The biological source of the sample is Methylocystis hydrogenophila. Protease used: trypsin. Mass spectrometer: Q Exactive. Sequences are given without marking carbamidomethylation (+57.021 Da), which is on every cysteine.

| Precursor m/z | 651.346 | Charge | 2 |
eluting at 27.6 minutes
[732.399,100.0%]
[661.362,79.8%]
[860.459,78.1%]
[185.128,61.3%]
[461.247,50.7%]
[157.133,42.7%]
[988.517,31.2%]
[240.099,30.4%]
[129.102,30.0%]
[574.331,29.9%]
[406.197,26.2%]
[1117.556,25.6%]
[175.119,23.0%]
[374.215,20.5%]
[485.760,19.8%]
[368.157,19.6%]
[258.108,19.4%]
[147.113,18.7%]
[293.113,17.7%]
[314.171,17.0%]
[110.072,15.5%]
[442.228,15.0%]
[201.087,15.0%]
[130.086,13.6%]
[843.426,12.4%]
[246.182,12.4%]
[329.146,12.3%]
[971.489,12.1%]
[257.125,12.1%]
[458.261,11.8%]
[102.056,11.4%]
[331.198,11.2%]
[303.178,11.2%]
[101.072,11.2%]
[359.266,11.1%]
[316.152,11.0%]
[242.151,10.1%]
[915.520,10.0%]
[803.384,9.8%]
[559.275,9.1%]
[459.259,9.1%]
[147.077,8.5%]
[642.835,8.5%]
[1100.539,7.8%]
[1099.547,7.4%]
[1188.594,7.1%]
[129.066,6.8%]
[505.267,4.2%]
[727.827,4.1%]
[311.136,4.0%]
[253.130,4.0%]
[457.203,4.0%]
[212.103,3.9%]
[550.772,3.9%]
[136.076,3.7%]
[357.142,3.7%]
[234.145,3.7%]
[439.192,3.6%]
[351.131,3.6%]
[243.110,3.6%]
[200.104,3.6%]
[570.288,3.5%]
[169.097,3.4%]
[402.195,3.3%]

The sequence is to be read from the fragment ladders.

Precursor: m/z 651.346; charge: 2+; neutral mass: 1300.677 Da.

Series: y; read from: C-terminus; start: water plus a proton (19.018):
y1 175.119: +156.101 = R
y2 303.178: +128.059 = Q
y3 374.215: +71.037 = A
y4 461.247: +87.032 = S
y5 574.331: +113.084 = L/I
y6 661.362: +87.031 = S
y7 732.399: +71.037 = A
y8 860.459: +128.060 = Q
y9 988.517: +128.058 = Q
y10 1117.556: +129.039 = E
y11 1188.594: +71.038 = A
From the last y ion up to MH+: 113.09 = L/I

From the N-terminus, the b series, with one proton (1.007) as its origin:
b2 185.128: +184.121 = a gap (could be A + L/I, in either order)
b3 314.171: +129.043 = E
b4 442.228: +128.057 = Q
b5 570.288: +128.060 = Q

This spectrum was matched to LAEQQASLSAQR, which has a computed mass of 1300.674 Da. Caveat: nothing in these steps tells L from I.

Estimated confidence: 99%
Fragment matches:
y1 175.119
y2 303.178
y3 374.215
y4 461.247
y5 574.331
y6 661.362
y7 732.399
y8 860.459
y9 988.517
y10 1117.556
y11 1188.594
b2 185.128
b3 314.171
b4 442.228
b5 570.288
y8-NH3 843.426
y9-NH3 971.489
y9-H2O^2 485.760
y10-H2O 1099.547
y10-NH3 1100.539
y10-NH3^2 550.772
a2 157.133
p-NH3^2 642.835
internal QA 200.104
internal AE 201.087
internal EQ-H2O 240.099
internal QQ 257.125
internal EQ 258.108
internal AEQ-H2O 311.136
internal AEQ 329.146
internal AEQQ 457.203
imm(Q) 101.072
imm(E) 102.056